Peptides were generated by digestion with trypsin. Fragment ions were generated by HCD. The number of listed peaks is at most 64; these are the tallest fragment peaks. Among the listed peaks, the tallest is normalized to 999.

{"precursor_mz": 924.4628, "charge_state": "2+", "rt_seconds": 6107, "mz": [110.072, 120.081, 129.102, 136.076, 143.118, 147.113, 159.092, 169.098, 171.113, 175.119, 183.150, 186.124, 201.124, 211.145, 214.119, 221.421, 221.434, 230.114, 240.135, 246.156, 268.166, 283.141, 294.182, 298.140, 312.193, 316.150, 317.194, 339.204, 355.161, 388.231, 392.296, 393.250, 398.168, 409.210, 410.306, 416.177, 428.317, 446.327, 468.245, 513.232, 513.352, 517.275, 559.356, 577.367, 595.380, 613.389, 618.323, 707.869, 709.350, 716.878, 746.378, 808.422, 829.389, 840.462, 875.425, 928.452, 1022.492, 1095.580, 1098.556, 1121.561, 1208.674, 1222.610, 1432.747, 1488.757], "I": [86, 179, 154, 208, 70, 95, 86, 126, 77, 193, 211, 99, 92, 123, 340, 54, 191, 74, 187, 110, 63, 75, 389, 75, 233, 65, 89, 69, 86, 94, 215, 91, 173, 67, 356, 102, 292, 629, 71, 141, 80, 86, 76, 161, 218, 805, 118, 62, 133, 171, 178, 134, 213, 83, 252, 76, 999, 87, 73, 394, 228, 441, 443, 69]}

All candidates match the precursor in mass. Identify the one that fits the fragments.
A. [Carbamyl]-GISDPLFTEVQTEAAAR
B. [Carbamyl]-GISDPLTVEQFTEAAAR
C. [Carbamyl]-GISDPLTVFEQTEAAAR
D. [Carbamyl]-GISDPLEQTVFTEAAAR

C
Matches among the b and y ions: 13 for A, 14 for B, 16 for C and 12 for D.

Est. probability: 99%
Fragment assignments: 1022.49 [y(9)]; 1432.75 [y(13)]; 1222.61 [y(11)]; 1121.56 [y(10)]; 294.18 [internal-PLT-18]; 214.12 [b(2)]; 875.43 [y(8)]; 312.19 [internal-PLT]; 183.15 [internal-PL-28]; 175.12 [y(1)]; 120.08 [Imm-F]; 746.38 [y(7)]; 398.17 [b(4)-18]; 716.88 [y(13)^2]; 513.23 [b(5)]; 808.42 [b(8)-18]; 709.35 [b(7)-18]; 211.15 [internal-PL]; 618.32 [y(6)]; 246.16 [y(2)]; 416.18 [b(4)]; 186.12 [a(2)]; 388.23 [y(4)]; 201.12 [internal-IS]; 317.19 [y(3)]; 517.28 [y(5)]; 298.14 [internal-ISD-18]; 283.14 [b(3)-18]; 230.11 [internal-QT]; 316.15 [internal-ISD]; 707.87 [y(13)-18^2]